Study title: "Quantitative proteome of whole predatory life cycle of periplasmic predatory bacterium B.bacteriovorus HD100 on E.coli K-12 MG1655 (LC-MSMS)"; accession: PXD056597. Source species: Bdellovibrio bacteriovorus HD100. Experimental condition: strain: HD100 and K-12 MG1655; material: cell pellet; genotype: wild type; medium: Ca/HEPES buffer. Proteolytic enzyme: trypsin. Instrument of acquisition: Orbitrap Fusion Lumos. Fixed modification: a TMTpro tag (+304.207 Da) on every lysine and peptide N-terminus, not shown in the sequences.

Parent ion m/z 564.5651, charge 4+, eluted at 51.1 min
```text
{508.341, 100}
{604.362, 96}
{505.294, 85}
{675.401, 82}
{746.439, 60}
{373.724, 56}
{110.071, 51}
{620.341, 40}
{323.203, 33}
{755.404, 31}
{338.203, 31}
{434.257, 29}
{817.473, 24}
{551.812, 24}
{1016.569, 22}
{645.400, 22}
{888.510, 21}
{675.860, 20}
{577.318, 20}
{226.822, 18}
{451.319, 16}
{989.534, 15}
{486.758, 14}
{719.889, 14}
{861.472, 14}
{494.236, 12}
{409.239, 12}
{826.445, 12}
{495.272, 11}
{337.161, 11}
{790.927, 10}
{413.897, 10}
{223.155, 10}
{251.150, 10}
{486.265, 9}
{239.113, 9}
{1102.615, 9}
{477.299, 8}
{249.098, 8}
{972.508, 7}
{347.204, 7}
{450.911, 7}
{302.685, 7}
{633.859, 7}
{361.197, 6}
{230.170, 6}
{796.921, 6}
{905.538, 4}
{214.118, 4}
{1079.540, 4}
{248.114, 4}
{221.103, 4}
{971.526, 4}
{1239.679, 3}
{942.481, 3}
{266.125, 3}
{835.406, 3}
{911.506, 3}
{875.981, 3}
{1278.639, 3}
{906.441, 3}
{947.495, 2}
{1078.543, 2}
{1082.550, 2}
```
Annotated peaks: {"451.319": "y1 +K", "508.341": "y2 +G", "645.400": "y3 +H", "323.203": "y3^2+", "373.724": "y4^2+ +T", "861.472": "y5 +D", "989.534": "y6 +Q", "495.272": "y6^2+", "1102.615": "y7 +I", "551.812": "y7^2+", "1239.679": "y8 +H", "620.341": "y8^2+", "413.897": "y8^3+", "719.889": "y10^2+ +AQ", "790.927": "y12^2+ +AA", "826.445": "y13^2+ +A", "875.981": "y14^2+ +V", "911.506": "y15^2+ +A", "434.257": "b1 +E", "505.294": "b2 +A", "604.362": "b3 +V", "675.401": "b4 +A", "746.439": "b5 +A", "817.473": "b6 +A", "888.510": "b7 +A", "1016.569": "b8 +Q", "577.318": "b9^2+ +H", "633.859": "b10^2+ +I", "755.404": "b12^2+ +QD", "971.526": "y6-H2O", "972.508": "y6-NH3", "486.265": "y6-H2O^2+", "486.758": "y6-NH3^2+", "675.860": "y9-NH3^2+", "796.921": "b13-H2O^2+", "477.299": "a2", "214.118": "internal AAA", "221.103": "internal TH-H2O", "223.155": "internal HI-CO", "239.113": "internal TH", "251.150": "internal HI", "266.125": "internal QH", "337.161": "internal AQH", "494.236": "internal HIQD", "110.071": "H immonium"}
Interpretation: EAVAAAAQHIQDTHGK
Confidence: 0.99
Mods: only the fixed ones | Chemical formula: C85[13C]14H161N25[15N]4O30 | Calculated mass: 2254.2315 Da | Precursor mass error: -0.1 ppm | Share of listed intensity explained: 89% | Bonds covered: 15 of 15 | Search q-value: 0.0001 | Taxon: Bdellovibrio bacteriovorus